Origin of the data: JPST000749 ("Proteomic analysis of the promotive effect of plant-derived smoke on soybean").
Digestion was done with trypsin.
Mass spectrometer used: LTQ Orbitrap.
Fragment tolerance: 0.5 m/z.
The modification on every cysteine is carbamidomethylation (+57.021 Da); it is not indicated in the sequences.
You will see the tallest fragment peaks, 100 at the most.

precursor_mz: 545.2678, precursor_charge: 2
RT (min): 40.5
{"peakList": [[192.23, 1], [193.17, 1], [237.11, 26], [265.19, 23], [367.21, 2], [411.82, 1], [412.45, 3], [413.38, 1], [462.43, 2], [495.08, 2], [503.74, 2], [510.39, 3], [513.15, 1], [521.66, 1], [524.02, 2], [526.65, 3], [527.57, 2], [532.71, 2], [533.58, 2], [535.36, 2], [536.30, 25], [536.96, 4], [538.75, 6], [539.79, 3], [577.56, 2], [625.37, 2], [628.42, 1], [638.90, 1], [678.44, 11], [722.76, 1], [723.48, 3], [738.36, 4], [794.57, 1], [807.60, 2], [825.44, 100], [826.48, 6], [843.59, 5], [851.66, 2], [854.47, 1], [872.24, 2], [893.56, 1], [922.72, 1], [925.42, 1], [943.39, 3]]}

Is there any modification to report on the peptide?
No.

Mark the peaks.
y4 462.43, y5 +D 577.56, y6 +T 678.44, y7 +F 825.44, b2 +TY 265.19, b3 +F 412.45, b8 943.39, a2 237.11, p-18^2 536.30, y7 iso1 826.48

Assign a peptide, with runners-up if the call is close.
TYFTDMLAK
Posterior probability: 99%
Lower-ranked matches: none close

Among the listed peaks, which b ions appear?
b2, b3 and b8.

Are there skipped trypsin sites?
It has none.

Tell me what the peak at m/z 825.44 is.
The m/z 825.44 peak is y7, meaning the last 7 residues (FTDMLAK), charge 1+.